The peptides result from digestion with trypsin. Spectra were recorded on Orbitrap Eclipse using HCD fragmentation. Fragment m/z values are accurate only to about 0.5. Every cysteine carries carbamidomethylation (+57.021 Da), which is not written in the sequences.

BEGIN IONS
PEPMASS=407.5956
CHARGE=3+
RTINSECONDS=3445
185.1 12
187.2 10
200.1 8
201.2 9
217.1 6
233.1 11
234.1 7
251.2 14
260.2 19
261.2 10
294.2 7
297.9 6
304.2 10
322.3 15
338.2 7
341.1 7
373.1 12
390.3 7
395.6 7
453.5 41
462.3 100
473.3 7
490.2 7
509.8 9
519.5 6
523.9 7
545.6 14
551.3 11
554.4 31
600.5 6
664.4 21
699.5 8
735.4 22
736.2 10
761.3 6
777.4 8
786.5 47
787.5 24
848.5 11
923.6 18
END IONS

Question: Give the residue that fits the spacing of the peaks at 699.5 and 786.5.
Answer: The gap comes to 87.0. The residue that fits is serine (S), residue mass 87.0.

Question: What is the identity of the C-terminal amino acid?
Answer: The residue is lysine (K).

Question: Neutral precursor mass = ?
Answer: It comes to 1219.765 Da, via (m/z − 1.00728) × 3.

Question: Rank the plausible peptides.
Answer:
1. IAIHSVNLLLK (very high)

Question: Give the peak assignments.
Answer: 185.1 b2, 187.2 y3++, 260.2 y2, 373.1 y3, 453.5 y8-H2O++, 462.3 y8++, 509.8 y9-H2O++, 554.4 y10++, 600.5 y5, 699.5 y6, 735.4 b7, 736.2 b7 13C, 786.5 y7, 787.5 y7 13C, 848.5 b8, 923.6 y8

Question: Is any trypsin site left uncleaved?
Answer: Zero.